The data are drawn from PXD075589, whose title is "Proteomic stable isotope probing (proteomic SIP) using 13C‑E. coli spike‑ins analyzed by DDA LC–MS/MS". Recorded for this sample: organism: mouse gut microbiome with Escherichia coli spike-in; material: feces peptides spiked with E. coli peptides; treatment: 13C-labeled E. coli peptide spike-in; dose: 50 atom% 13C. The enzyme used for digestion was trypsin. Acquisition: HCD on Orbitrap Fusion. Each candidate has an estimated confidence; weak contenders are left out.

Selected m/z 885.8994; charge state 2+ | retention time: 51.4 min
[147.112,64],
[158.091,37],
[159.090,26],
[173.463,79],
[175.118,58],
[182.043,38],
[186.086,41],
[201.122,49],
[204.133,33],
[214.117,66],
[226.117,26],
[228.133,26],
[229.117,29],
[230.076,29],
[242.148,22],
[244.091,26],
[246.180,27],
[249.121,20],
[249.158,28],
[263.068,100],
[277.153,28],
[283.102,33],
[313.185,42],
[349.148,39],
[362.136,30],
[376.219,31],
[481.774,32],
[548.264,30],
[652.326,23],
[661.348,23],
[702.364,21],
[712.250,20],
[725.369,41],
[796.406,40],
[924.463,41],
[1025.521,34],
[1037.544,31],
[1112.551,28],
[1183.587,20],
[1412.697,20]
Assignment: NDDDTYC(cam)LIITGAGDK - 0.90
Modified residues: carbamidomethylation on C7; Elemental formula: C73H115N19O30S; Theoretical neutral mass: 1769.7778 Da; Bond coverage: 4 of 15; Observed mass: 1769.784 Da
Fragment assignments: 147.112 (y1), 548.264 (y6), 230.076 (b2), 661.348 (y7)